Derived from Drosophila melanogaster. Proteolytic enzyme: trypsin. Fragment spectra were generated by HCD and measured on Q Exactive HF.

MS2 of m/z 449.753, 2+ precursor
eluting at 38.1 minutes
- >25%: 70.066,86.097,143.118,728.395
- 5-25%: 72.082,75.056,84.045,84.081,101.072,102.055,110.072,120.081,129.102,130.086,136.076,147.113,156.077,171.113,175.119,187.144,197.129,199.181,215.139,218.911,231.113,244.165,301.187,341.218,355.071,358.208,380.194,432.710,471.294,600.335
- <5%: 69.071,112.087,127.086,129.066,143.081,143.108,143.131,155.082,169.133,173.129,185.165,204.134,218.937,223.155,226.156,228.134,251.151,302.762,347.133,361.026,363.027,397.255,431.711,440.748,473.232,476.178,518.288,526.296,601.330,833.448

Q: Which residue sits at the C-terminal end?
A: Residue: lysine (K).

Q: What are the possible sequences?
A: GIGAELGGPK
Probability correct: 99%

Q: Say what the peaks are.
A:
Imm-P: 70.066
Imm-E-H2O: 84.045
Imm-K-NH3: 84.081
Imm-L/I: 86.097
GA-CO internal: 101.072
Imm-E: 102.055
GP-CO internal: 127.086
GA internal: 129.066
y1-H2O: 129.102
y1-NH3: 130.086
a2: 143.118
y1: 147.113
GP internal: 155.082
b2: 171.113
y2-H2O: 226.156
b3: 228.134
y2: 244.165
y3: 301.187
y4: 358.208
p-H2O++: 440.748
y5: 471.294
y6: 600.335
y8: 728.395

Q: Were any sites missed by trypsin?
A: No, none.

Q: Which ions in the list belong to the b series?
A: b2 and b3.